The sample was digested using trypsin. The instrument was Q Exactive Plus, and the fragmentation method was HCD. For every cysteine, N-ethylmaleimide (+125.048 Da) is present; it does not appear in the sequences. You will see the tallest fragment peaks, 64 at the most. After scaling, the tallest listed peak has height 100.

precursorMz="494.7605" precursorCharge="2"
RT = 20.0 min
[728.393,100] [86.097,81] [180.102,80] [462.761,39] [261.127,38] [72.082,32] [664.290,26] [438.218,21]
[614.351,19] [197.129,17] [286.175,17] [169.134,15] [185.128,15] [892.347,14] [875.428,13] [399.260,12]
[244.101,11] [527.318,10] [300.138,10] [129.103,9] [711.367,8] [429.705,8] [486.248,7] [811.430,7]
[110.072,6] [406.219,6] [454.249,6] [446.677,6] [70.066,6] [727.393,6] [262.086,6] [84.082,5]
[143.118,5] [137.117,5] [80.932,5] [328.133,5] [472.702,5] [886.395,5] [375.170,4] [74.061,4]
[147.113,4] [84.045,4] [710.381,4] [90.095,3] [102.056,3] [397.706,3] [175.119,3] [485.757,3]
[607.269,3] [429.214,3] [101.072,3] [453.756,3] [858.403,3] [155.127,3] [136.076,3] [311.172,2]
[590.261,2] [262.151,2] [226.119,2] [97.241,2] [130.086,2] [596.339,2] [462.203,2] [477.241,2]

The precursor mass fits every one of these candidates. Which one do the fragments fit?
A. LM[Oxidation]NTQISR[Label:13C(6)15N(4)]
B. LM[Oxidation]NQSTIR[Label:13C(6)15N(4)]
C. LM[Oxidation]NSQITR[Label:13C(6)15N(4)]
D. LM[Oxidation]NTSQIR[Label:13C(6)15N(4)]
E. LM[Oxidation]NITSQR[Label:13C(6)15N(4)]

C, LM[Oxidation]NSQITR[Label:13C(6)15N(4)]. b and y ions matched in the spectrum: 7 for A, 9 for B, 12 for C, 7 for D and 7 for E.

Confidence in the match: 99%
Fragment matches: 74.061 (T immonium), 84.045 (Q-NH3 immonium), 86.097 (L/I immonium), 101.072 (Q immonium), 185.128 (y1), 197.129 (b2-CH4SO), 261.127 (b2), 262.086 (internal M[Oxidation]N), 286.175 (y2), 311.172 (b3-CH4SO), 375.170 (b3), 399.260 (y3), 406.219 (y7-CH4SO++), 429.214 (y7-H2O++), 429.705 (y7-NH3++), 438.218 (y7++), 462.203 (b4), 462.761 (prec-CH4SO++), 485.757 (prec-H2O++), 486.248 (prec-NH3++), 527.318 (y4), 590.261 (b5), 596.339 (y5-H2O), 614.351 (y5), 710.381 (y6-H2O), 711.367 (y6-NH3), 728.393 (y6), 811.430 (y7-CH4SO), 858.403 (y7-NH3), 875.428 (y7)